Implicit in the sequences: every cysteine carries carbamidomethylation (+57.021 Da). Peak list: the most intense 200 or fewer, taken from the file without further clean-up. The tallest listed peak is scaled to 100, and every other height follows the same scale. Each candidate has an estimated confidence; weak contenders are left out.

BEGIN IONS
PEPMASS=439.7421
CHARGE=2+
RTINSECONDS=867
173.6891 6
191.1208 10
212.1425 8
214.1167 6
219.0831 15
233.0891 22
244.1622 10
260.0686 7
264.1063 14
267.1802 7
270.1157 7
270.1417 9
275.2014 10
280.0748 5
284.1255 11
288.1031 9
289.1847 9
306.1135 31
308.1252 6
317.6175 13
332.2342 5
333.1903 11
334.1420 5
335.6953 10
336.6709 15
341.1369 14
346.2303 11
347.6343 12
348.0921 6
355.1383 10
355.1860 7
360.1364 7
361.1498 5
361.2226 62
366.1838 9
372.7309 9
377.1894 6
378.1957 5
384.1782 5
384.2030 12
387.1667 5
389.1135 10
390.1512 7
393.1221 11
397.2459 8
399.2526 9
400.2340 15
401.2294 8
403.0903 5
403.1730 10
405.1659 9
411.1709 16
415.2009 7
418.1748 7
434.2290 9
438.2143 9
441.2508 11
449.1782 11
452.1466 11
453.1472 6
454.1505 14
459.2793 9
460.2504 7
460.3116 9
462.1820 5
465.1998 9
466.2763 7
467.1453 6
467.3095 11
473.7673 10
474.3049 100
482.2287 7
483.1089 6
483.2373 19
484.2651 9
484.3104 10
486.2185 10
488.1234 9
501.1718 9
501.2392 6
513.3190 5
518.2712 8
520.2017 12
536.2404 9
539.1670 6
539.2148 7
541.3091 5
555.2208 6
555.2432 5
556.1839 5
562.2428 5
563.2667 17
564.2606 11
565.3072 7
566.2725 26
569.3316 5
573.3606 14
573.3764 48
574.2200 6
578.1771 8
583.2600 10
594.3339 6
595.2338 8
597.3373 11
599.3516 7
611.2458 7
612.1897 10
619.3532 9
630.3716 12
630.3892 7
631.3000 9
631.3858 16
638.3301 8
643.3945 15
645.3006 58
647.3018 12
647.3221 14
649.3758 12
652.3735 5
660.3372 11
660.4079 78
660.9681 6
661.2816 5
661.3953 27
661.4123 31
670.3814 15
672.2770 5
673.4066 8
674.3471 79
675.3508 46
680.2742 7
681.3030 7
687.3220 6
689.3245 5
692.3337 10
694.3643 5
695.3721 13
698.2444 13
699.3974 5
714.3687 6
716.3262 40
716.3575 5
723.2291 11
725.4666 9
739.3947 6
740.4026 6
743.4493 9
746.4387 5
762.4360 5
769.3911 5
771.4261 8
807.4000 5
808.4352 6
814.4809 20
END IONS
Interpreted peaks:
361.22	y3
474.30	y4
573.38	y5
660.41	y6
219.08	b2
306.11	b3
518.27	b5
743.45	y7-CH4SO
288.10	b3-H2O
387.17	b4-H2O
Proposed sequence: AM[+15.9949]SVIVSR
Reliability: probable, 95%
Other possibilities: nothing close
PTMs: oxidation on M2
Molecular formula: C36H67N11O12S
Theoretical neutral mass: 877.4691 Da
Error: +0.6 ppm
Share of listed intensity explained: 19%
Source protein: DNA gyrase subunit A (gyrA, Q57D40)
Taxon: Brucella abortus
Precursor neutral mass: 877.470 Da
Peptide ends: one end was not made by the enzyme
Order not fixed by the main ion series: A1-M2, V6-R8

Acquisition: This one is from Brucella abortus. Sample conditions: material: cell lysate; extract: Strep-tag affinity pull-down of MpcA (MagStrep XT beads). Peptides were generated by digestion with trypsin. Data were collected on timsTOF Pro.